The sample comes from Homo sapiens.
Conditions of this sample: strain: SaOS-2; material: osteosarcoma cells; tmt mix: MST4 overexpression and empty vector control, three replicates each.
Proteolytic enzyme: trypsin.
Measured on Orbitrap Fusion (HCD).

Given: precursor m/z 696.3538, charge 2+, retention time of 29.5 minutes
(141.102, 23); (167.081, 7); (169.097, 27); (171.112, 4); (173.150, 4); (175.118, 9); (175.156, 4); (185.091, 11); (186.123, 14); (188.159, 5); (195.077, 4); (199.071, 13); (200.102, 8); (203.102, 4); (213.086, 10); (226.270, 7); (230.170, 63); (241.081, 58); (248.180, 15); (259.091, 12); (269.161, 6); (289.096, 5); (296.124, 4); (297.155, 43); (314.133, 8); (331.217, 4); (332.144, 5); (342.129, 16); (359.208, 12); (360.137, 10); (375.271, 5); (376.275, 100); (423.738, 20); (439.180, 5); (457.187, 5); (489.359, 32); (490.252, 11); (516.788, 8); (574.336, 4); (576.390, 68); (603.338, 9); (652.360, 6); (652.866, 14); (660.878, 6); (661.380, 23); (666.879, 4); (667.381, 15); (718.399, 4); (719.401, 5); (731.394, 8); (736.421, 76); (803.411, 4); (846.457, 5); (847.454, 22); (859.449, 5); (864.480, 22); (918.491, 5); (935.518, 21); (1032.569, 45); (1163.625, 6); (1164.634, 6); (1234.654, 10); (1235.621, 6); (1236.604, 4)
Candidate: (ac)-SETPAQC(cam)SIK(tmt) - 99%
Intensity explained: 70% | Bond coverage: 8 of 9 | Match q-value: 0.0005 | From protein: Transcription factor ETV6 (ETV6, P41212) | Measured neutral mass: 1390.693 Da | Order not fixed by the main ion series: S1-E2
Interpreted peaks: 141.102 (internal PA-28), 169.097 (internal PA), 200.102 (internal AQ), 230.170 (whole tag), 241.081 (b2-18), 259.091 (b2), 289.096 (internal QC(cam)), 297.155 (internal PAQ), 332.144 (a3), 342.129 (b3-18), 360.137 (b3), 376.275 (y1), 423.738 (y5-18^2), 439.180 (b4-18), 457.187 (b4), 489.359 (y2), 516.788 (y7^2), 576.390 (y3), 719.401 (y4-17), 736.421 (y4), 847.454 (y5-17), 864.480 (y5), 918.491 (y6-17), 935.518 (y6), 1032.569 (y7)